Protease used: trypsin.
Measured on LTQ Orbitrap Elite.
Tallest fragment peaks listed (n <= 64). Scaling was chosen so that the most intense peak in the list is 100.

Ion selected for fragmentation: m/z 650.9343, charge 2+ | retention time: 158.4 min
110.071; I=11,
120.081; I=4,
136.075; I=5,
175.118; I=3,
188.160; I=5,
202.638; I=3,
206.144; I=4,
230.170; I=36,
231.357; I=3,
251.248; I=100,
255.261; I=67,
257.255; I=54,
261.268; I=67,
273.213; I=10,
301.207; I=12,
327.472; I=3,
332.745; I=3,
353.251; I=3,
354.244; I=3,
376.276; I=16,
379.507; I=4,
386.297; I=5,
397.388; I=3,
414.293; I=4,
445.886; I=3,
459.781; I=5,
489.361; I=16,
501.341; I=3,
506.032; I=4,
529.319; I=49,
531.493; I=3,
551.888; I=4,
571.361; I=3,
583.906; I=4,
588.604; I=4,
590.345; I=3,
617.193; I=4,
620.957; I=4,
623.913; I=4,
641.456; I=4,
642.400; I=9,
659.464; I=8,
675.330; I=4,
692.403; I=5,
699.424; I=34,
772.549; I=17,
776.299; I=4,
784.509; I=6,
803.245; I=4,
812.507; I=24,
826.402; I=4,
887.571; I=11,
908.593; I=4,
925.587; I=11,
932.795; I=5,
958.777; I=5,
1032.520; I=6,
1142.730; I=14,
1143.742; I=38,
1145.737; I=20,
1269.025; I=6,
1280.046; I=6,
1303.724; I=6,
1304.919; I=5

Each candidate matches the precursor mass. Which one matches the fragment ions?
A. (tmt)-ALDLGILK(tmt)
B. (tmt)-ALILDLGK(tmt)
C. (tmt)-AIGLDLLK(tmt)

A: (tmt)-ALDLGILK(tmt). The counts of b and y ions that match are 12 for A, 5 for B and 8 for C.

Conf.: 0.99
Peak identities: 230.170 = cleaved tag; 273.213 = a1; 301.207 = b1; 376.276 = y1; 386.297 = a2; 414.293 = b2; 489.361 = y2; 529.319 = b3; 641.456 = y4-H2O; 642.400 = b4; 659.464 = y4; 699.424 = b5; 772.549 = y5; 784.509 = a6; 812.507 = b6; 887.571 = y6; 925.587 = b7